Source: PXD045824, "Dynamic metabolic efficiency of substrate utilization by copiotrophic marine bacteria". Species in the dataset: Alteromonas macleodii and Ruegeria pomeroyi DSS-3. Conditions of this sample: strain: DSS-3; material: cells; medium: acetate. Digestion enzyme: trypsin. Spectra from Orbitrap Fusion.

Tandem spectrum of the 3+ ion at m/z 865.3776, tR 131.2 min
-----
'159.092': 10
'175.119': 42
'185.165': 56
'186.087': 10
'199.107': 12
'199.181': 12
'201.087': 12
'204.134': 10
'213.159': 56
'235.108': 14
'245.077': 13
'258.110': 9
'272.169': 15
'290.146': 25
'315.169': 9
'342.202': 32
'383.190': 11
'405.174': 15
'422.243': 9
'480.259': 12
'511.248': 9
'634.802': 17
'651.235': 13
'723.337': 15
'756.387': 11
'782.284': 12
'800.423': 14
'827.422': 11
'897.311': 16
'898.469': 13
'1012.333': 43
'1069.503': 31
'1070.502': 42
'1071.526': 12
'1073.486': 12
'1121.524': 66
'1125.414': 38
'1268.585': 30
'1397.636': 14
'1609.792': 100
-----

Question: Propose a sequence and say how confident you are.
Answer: EAVTGAVQAAIDEDVLDDMMDDDR (confidence 99%)

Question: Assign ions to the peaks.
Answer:
m/z 175.12: y1
m/z 290.15: y2
m/z 405.17: y3
m/z 651.24: y5
m/z 782.28: y6
m/z 897.31: y7
m/z 1012.33: y8
m/z 1125.41: y9
m/z 201.09: b2
m/z 756.39: b8
m/z 827.42: b9
m/z 898.47: b10
m/z 383.19: b4-H2O
m/z 511.25: b6-H2O